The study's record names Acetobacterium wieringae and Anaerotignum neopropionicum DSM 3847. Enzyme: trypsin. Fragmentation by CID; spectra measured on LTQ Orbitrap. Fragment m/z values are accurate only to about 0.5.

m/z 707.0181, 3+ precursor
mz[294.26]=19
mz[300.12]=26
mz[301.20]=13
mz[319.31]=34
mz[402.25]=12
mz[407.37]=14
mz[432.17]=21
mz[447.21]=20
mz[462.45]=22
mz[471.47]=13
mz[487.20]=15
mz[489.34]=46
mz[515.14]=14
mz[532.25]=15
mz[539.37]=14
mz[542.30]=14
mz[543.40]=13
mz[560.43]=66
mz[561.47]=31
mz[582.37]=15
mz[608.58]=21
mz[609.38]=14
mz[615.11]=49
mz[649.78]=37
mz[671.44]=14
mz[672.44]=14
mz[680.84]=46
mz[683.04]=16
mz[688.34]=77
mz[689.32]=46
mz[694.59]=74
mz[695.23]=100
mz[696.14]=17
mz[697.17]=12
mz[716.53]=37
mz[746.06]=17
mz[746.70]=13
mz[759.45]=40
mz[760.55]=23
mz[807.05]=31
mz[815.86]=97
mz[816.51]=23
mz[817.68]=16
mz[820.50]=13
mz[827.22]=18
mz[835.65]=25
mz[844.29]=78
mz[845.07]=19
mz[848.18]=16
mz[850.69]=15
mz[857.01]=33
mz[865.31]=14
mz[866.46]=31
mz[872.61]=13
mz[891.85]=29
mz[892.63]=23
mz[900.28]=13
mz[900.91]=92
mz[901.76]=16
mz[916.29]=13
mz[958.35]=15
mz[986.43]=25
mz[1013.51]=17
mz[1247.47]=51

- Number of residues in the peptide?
  The peptide is 21 residues long.

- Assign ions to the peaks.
  815.86  b16++
900.91  b18++
844.29  b17++
688.34  y7+
560.43  y6+
1247.47  b12+
489.34  y5+
680.84  b13++
759.45  y8+
716.53  b14++
319.31  y3+
807.05  b16-H2O++
561.47  y6+ isotope
835.65  b17-H2O++
760.55  y8+ isotope
432.17  y4+
1013.51  b10+
582.37  b6-NH3+
671.44  y7-NH3+
872.61  y9+

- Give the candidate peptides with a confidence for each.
  QSVGNLIDDASM[Oxidation]LAQAGIDGK
Estimated confidence: 99%

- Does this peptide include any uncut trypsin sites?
  Missed sites: 0.

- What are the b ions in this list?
  b10, b12, b13, b14, b16, b17 and b18.

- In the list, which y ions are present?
  y3, y4, y5, y6, y7, y8 and y9.

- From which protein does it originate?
  Methyl-accepting chemotaxis protein IV (tap_14, A0A1F2PII5, Acetobacterium wieringae), residues 625 to 645 (shared; other genes: 2).